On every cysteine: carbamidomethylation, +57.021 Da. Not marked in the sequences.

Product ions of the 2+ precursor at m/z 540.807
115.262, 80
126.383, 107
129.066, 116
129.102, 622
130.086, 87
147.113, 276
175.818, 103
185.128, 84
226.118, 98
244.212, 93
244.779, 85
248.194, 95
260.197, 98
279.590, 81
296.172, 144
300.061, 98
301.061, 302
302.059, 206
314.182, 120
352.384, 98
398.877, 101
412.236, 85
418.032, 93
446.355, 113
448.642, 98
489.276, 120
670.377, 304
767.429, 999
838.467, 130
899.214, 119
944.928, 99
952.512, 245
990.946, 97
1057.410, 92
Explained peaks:
147.113,y(1)
260.197,y(2)
670.377,y(6)
767.429,y(7)
838.467,y(8)
952.512,y(9)
314.182,b(3)
129.102,y(1)-H2O
130.086,y(1)-NH3
226.118,b(2)-NH3
296.172,b(3)-H2O
What it could be:
* KNAPPPSELK, probability 99%
PTMs: none
Formula: C48H81N13O15
Theoretical neutral mass: 1079.5975 Da
Taxon: Entamoeba histolytica
Neutral mass: 1079.599 Da
Order taken from the database: P5-E8

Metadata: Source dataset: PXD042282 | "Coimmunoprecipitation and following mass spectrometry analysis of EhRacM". The material is from Entamoeba histolytica HM-1:IMSS. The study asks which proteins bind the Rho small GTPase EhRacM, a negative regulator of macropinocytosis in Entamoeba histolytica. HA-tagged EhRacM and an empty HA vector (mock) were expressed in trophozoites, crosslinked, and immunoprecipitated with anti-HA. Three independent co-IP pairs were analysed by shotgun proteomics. Sample conditions: strain: HM-1:IMSS; material: trophozoites; genotype: empty vector (pEhEx-HA mock); treatment: DSP crosslinking; medium: BIS medium; extract: anti-HA co-immunoprecipitation eluate. The peptides result from digestion with trypsin. Data were collected on Orbitrap Fusion Lumos.